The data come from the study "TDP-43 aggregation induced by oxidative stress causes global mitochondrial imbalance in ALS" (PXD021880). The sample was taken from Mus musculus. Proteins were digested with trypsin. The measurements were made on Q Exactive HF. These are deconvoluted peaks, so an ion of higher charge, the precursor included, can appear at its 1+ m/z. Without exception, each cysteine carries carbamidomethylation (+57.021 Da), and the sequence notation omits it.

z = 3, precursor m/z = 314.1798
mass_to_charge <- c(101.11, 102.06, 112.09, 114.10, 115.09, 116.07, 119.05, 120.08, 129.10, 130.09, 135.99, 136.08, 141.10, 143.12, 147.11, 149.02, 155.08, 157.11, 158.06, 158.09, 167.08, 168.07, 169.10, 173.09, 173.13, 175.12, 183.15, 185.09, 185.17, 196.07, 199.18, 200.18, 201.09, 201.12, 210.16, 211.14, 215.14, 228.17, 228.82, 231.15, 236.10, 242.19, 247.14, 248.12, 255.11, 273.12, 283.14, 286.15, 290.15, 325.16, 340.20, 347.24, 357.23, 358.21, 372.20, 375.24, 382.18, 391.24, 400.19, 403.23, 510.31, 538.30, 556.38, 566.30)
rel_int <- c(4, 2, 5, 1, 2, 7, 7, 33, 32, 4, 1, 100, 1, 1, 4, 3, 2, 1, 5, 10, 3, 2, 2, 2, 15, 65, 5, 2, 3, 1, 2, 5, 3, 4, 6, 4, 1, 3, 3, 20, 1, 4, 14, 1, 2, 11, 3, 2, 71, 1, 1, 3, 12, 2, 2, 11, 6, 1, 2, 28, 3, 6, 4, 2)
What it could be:
* KVFYIDR (confidence 0.99)
Modified residues: none
Monoisotopic mass: 939.5178 Da
Precursor mass error: -0.2 ppm
Explained intensity: 70%
Cleavages seen: 5 of 6
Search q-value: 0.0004
Protein match: Lysine-rich nucleolar protein 1 (Knop1, Q9Z2Q2)
Position in protein: 462-468
Neutral mass: 939.518 Da
Stretches of unproven order: K1-V2
Explained peaks: 101.11: a1, 112.09: imm. R-NH3, 120.08: imm. F, 136.08: imm. Y, 157.11: y1-H2O, 158.09: y1-NH3, 175.12: y1, 200.18: a2, 210.16: b2-H2O, 211.14: b2-NH3, 228.17: b2, 247.14: VF internal, 273.12: y2-NH3, 290.15: y2, 347.24: a3, 357.23: b3-H2O, 358.21: b3-NH3, 375.24: b3, 403.23: y3, 510.31: a4, 538.30: b4, 566.30: y4